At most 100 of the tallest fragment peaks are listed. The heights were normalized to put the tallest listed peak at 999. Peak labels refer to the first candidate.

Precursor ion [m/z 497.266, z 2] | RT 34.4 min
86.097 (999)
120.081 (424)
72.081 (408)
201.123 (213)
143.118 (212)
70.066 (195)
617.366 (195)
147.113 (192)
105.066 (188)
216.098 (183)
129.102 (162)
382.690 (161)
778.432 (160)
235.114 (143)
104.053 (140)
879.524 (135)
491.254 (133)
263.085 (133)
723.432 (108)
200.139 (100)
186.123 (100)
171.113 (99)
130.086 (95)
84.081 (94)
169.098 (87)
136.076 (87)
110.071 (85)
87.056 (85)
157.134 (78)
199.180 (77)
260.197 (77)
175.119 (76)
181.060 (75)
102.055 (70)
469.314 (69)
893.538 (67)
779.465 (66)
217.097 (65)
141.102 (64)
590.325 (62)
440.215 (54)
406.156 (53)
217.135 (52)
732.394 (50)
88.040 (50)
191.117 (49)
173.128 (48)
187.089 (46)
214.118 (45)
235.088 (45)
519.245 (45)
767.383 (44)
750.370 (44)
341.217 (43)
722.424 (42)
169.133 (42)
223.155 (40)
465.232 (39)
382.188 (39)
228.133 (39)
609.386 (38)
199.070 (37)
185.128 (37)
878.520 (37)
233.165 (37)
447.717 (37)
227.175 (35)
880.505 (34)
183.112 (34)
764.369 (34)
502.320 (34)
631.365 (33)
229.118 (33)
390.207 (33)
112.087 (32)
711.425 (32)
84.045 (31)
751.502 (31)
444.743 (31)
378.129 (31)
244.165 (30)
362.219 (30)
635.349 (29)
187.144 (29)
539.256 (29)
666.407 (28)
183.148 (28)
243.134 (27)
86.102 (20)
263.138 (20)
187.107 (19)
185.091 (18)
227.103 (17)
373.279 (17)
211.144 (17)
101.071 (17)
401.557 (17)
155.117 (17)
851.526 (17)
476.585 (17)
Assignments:
147.113: y1+ +K
260.197: y2+ +L
373.279: y3+ +I
502.320: y4+ +E
631.365: y5+ +E
778.432: y6+ +F
216.098: b2+ +SQ
129.102: y1-H2O+
130.086: y1-NH3+
444.743: y7-H2O++
199.070: b2-NH3+
519.245: int. FEEI
84.045: immonium E-H2O
84.081: immonium K-NH3
86.097: immonium L/I
101.071: immonium Q
102.055: immonium E
120.081: immonium F
Proposed peptide: SQFEEILK, 99%
Modifications: none
Theoretical neutral mass: 992.5179 Da
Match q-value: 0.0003
Source protein: Neprilysin-2 (PSYICH_LOCUS11188, A0A9P0D6K2)
Protein positions: 470-477
Organism: Psylliodes chrysocephalus
Measured neutral mass: 992.517 Da
Residues whose order the peaks leave open: S1-Q2

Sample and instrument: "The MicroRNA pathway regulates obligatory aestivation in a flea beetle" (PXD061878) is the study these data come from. Sample origin: Psylliodes chrysocephalus. The proteins underwent trypsin digestion. Measured on Q Exactive (HCD).